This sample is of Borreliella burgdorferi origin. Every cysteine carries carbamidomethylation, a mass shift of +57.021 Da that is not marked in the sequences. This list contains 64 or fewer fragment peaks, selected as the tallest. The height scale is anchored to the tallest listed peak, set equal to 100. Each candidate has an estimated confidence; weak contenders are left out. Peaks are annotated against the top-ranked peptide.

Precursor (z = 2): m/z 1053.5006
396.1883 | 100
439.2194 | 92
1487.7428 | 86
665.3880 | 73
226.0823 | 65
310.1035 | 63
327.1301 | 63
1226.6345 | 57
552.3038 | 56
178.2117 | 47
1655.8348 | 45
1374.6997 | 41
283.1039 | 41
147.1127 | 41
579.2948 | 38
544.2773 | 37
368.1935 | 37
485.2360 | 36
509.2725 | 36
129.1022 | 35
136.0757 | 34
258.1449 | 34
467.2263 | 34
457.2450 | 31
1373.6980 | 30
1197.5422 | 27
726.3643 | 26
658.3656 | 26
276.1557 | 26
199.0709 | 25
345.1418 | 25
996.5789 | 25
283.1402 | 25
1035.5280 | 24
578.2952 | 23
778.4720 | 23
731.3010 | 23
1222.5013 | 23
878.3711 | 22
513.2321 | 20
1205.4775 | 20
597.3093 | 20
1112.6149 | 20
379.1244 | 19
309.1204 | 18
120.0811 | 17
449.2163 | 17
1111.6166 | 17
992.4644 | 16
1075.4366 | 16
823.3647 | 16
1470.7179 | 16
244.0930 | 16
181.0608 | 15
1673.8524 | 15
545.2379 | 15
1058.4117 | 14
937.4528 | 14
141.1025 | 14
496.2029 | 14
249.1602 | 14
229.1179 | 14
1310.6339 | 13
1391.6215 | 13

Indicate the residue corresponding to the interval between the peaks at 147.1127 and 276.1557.
Subtraction gives 129.0430, which matches the residue mass of glutamate (E) (129.0426).

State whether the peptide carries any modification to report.
Yes, this peptide has acetylation on the N-terminus and oxidation on M3.

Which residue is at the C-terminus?
Lysine [K].

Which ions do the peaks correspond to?
147.11 y1 +K; 276.16 y2 +E; 439.22 y3 +Y; 552.30 y4 +I; 665.39 y5 +L; 778.47 y6 +I; 996.58 y8 +AF; 1226.63 y10 +DD; 1373.70 y11 +F; 1487.74 y12 +N; 1673.85 y14 +SV; 129.10 y1-H2O; 258.14 y2-H2O; 1470.72 y12-NH3; 1655.83 y14-H2O; 120.08 Imm-F; 136.08 Imm-Y; 1374.70 y11 13C

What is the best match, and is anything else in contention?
{"[Acetyl]-ENM[Oxidation]SVNFDDAFILIYEK": "90%"}

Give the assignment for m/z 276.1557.
For m/z 276.1557, the assignment is y2: the last 2 residues (EK), charge 1+.

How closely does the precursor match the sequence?
The error is +9.6 ppm relative to the theoretical m/z of 1053.4904.

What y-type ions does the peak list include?
y1, y2, y3, y4, y5, y6, y8, y10, y11, y12 and y14.